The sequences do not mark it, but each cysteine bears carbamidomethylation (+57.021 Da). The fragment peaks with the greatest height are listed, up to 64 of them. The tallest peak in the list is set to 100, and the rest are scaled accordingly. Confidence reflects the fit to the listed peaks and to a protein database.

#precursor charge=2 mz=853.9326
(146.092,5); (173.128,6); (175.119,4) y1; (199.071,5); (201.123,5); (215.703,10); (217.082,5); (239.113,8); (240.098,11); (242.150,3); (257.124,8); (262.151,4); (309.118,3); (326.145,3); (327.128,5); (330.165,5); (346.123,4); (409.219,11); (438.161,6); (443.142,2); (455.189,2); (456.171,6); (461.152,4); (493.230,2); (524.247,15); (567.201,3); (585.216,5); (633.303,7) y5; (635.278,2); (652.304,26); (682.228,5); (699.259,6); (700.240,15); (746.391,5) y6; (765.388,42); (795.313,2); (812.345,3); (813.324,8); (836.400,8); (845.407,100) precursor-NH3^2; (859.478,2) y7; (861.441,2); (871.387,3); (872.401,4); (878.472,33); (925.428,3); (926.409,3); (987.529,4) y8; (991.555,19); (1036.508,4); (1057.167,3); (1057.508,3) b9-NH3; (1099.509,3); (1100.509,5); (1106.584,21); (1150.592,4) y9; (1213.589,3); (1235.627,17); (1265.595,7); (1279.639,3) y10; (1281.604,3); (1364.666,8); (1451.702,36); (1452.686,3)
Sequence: LANEEYQILANSWR (prob. 0.99)
Monoisotopic mass: 1705.8424 Da | Precursor mass error: +4.8 ppm | Share of listed intensity explained: 23% | From protein: Dolichyl-diphosphooligosaccharide--protein glycosyltransferase subunit TUSC3 (TUSC3, Q32L57) | Residues: 104-117
Likely co-fragmented peptide: QQSEEDLLLQDFSR [z=2] - 257.124 is b2, 262.151 is y2, 409.219 is y3, 524.247 is y4, 652.304 is y5, 765.388 is y6, 878.472 is y7, 991.555 is y8, 1106.584 is y9, 1235.627 is y10, 1364.666 is y11, 1451.702 is y12

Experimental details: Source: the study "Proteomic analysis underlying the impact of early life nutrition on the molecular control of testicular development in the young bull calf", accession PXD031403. Sample: Bos taurus. Testis tissue homogenized, digested with PreOmics iST kit; label-free DDA on Q Exactive HF-X with M-Class UPLC, C18 column, 85 min gradient. Recorded for this sample: material: testes parenchyma. Peptides were generated by digestion with trypsin. Note that fragmentation was by HCD.